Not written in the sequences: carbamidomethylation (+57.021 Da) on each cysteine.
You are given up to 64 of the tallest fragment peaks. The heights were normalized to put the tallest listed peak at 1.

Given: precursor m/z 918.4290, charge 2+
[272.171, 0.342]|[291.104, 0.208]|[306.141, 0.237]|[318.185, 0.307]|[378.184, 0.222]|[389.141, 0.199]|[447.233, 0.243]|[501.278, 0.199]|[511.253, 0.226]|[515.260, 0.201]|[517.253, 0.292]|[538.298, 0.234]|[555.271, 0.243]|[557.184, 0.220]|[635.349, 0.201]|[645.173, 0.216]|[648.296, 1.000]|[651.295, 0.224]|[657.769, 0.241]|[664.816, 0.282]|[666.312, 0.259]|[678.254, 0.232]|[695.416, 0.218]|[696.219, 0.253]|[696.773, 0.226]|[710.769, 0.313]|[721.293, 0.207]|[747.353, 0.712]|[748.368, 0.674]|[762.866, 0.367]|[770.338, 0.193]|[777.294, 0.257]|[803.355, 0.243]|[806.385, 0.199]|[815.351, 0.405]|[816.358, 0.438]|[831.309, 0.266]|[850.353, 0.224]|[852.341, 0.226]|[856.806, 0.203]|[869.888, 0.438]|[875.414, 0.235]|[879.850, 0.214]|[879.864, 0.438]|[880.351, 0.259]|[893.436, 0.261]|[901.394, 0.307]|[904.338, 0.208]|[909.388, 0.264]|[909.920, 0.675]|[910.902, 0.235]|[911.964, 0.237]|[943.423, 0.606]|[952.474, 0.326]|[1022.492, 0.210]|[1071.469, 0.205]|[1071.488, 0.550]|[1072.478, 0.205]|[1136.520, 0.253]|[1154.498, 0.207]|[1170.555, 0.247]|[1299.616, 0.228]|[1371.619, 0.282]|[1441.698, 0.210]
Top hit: EPPAAAEVQGAGNENEPR - 0.80
Precursor neutral mass: 1834.843 Da
What each peak is: 272.171 [y2], 515.260 [y4], 815.351 [y7], 943.423 [y9], 1071.488 [y10], 1170.555 [y11], 1299.616 [y12], 666.312 [b7], 893.436 [b9], 306.141 [b3-18], 648.296 [b7-18], 875.414 [b9-18], 909.920 [precursor-17^2]

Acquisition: Organism(s): Homo sapiens. Recorded for this sample: material: esophagogastric junction tissue. Digest: trypsin. Instrument | autoflex.